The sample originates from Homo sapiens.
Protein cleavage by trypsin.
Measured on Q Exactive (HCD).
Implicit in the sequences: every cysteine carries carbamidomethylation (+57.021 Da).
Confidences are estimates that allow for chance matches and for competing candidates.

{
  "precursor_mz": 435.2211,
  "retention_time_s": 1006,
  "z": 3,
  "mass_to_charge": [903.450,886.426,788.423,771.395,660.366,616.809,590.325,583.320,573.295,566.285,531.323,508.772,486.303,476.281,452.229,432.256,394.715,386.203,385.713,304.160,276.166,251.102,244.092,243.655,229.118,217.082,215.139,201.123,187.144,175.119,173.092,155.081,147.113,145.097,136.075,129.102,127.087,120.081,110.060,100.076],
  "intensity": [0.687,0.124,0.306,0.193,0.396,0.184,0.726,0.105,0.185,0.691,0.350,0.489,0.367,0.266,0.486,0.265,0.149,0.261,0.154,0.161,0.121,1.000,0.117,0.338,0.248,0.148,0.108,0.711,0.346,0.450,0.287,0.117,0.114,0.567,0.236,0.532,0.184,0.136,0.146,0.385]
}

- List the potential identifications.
  ATDLDQEVKER (99%)

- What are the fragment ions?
  a2 at 145.097; b2-18 at 155.081; b2 at 173.092; y1 at 175.119; int DL-28 at 201.123; int TD at 217.082; int DL at 229.118; int DQ at 244.092; y2 at 304.160; y6-18^2+ at 385.713; y6-17^2+ at 386.203; y6^2+ at 394.715; y3 at 432.256; y7^2+ at 452.229; y8^2+ at 508.772; y4 at 531.323; y9^2+ at 566.285; y10^2+ at 616.809; y5 at 660.366; y6-17 at 771.395; y6 at 788.423; y7-17 at 886.426; y7 at 903.450

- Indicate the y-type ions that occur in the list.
  y1, y2, y3, y4, y5, y6, y7, y8, y9 and y10.